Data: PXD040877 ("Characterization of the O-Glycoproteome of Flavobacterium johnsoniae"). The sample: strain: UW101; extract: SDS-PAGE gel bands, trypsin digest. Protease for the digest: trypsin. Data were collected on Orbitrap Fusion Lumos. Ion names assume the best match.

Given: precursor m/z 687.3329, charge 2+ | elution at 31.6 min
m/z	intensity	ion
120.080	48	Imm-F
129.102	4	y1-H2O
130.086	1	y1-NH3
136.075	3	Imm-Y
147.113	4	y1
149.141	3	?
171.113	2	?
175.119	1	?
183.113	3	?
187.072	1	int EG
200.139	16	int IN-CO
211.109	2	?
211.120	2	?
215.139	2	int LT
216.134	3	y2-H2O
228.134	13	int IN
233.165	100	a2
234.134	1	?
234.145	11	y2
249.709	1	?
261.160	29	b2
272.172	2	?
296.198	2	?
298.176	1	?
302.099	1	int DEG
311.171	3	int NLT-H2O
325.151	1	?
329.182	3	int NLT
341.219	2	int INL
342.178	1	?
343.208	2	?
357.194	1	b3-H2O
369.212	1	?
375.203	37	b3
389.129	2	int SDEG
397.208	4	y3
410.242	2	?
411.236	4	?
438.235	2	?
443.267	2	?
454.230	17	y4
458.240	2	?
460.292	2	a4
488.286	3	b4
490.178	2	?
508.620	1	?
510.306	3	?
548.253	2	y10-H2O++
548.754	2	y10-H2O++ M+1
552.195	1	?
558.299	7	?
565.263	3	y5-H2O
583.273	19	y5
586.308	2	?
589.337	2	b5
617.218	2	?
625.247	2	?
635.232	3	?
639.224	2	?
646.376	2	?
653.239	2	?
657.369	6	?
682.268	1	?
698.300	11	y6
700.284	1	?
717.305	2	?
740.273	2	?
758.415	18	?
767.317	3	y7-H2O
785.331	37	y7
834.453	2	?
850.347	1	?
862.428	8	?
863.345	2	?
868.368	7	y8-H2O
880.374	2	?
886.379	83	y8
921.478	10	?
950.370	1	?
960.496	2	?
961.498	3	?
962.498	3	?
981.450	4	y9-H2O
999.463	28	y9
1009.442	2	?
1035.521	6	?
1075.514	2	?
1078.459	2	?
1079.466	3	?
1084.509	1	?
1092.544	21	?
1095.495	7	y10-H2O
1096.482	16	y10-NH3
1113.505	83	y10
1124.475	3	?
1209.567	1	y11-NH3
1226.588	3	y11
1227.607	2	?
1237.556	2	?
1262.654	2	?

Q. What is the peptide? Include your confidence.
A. FINLTSDEGYSK, 0.99

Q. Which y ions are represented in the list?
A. y1, y2, y3, y4, y5, y6, y7, y8, y9, y10 and y11.

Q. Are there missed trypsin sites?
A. No site was missed.

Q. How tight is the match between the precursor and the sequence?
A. The m/z should be 687.3328 in theory, so the error is +0.1 ppm.